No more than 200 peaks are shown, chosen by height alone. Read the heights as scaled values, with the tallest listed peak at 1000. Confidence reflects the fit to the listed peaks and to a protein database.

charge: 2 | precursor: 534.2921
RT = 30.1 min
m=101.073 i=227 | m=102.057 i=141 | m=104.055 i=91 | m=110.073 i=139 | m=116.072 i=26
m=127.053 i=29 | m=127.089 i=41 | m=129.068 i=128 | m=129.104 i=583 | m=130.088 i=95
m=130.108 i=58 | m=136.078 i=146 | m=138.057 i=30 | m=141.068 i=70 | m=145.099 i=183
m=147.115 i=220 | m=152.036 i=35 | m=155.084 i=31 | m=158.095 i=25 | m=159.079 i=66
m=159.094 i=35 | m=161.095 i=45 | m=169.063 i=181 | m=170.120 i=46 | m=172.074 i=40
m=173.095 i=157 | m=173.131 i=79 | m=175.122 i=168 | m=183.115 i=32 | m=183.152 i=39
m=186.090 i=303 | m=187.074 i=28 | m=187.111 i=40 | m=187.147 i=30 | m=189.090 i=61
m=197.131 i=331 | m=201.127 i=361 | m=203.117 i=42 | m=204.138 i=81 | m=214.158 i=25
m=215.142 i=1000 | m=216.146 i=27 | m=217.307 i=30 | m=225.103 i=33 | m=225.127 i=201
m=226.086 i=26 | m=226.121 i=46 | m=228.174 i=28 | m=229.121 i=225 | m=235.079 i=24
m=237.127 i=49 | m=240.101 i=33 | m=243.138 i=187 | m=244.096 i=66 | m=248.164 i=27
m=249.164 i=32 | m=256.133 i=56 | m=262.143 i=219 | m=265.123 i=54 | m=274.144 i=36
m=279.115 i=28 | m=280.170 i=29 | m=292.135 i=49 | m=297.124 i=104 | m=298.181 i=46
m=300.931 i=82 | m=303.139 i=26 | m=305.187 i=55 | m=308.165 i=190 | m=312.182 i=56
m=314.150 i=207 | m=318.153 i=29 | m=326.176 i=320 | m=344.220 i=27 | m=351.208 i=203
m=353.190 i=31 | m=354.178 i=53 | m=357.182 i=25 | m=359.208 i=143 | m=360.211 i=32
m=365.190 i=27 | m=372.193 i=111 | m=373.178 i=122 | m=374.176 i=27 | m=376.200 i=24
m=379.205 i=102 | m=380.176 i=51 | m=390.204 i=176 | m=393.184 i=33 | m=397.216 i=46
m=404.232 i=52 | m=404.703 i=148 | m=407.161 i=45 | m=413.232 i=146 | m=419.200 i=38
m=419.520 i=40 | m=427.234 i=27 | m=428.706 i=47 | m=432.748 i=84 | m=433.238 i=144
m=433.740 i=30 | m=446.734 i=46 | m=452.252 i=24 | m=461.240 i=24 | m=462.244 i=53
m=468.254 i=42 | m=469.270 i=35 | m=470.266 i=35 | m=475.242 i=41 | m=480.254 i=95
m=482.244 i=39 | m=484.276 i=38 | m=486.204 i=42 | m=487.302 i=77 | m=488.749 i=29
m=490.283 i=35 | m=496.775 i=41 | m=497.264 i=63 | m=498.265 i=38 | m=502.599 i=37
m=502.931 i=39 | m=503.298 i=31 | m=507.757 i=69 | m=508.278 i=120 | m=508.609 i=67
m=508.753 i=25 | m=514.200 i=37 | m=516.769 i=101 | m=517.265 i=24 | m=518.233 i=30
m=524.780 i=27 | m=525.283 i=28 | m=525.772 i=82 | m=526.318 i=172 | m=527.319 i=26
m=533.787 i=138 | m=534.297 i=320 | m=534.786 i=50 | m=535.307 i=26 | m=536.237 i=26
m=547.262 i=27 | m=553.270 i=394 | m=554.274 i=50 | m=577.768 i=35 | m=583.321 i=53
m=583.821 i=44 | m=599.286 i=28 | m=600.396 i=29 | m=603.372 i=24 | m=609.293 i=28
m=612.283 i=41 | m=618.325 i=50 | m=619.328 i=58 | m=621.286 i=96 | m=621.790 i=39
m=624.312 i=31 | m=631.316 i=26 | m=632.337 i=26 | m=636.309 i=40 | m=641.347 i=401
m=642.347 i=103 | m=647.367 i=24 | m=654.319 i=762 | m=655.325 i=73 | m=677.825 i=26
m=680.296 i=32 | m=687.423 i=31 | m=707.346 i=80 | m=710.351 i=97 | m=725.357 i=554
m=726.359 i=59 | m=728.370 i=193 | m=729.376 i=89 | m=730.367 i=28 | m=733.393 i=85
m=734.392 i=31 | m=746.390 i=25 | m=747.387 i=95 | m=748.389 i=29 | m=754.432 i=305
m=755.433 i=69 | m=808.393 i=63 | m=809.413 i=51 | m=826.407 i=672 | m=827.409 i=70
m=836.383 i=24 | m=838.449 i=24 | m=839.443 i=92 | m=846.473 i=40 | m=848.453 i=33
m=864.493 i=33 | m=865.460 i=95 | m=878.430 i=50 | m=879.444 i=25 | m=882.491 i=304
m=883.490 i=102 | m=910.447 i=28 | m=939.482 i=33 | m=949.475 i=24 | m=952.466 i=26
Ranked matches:
  GQQIDLTHR | near certain, 99%
Monoisotopic mass: 1066.5520 Da
Error: +16.6 ppm
Share of listed intensity explained: 19%
Backbone bonds with an ion: 7 of 8
Order not fixed by the main ion series: G1-Q2
Fragment annotation: 101.073 -> Q immonium; 110.073 -> H immonium; 158.095 -> a2; 169.063 -> b2-NH3; 175.122 -> y1; 186.090 -> b2; 297.124 -> b3-NH3; 312.182 -> y2; 314.150 -> b3; 413.232 -> y3; 427.234 -> b4; 432.748 -> y7-H2O++; 433.238 -> y7-NH3++; 433.740 -> y7-NH3++ isotope; 496.775 -> y8-H2O++; 497.264 -> y8-NH3++; 525.283 -> precursor-H2O++; 526.318 -> y4; 527.319 -> y4 isotope; 641.347 -> y5; 642.347 -> y5 isotope; 754.432 -> y6; 755.433 -> y6 isotope; 865.460 -> y7-NH3; 882.491 -> y7; 883.490 -> y7 isotope

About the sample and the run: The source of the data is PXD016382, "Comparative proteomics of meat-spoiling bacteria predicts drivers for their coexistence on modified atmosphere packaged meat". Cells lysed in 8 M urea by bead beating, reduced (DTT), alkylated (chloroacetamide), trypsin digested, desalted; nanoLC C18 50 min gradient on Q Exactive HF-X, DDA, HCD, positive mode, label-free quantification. Recorded for this sample: material: bacterial cells; medium: meat simulation medium; time: exponential growth phase. The proteins had been digested by trypsin. The fragmentation method was HCD, and the measurements were made on Q Exactive HF-X.